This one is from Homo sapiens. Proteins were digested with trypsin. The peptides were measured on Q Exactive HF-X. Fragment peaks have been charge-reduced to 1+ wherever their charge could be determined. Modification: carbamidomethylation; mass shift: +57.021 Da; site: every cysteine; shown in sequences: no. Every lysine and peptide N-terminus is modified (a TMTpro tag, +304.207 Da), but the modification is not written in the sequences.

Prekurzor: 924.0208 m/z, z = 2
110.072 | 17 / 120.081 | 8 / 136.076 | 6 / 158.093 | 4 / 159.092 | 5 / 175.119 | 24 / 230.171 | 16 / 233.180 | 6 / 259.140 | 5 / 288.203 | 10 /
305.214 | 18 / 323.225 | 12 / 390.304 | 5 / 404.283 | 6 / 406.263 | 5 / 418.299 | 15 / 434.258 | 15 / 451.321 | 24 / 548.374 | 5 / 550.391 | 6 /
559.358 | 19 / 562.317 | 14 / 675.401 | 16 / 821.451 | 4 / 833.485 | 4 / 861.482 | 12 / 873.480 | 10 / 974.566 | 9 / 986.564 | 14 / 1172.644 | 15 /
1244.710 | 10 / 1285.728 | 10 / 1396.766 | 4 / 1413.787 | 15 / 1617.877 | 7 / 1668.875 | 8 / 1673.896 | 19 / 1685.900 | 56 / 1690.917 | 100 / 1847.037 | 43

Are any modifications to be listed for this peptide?
The answer is no.

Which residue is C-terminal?
Arginine, R.

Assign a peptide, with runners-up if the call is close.
EQLWLANEGLITR (almost certain)

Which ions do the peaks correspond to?
175.119 y1, 559.358 y5, 873.480 y8, 986.564 y9, 1172.644 y10, 1285.728 y11, 1413.787 y12, 434.258 b1, 562.317 b2, 675.401 b3, 861.482 b4, 974.566 b5, 158.093 y1-NH3, 259.140 y2-NH3, 1396.766 y12-NH3, 406.263 a1, 833.485 a4, 1847.037 precursor, 159.092 imm. W, 305.214 intact tag

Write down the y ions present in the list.
y1, y5, y8, y9, y10, y11 and y12.

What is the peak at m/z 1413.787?
mz=1413.787; ion=y12; description=the last 12 residues (QLWLANEGLITR), charge 1+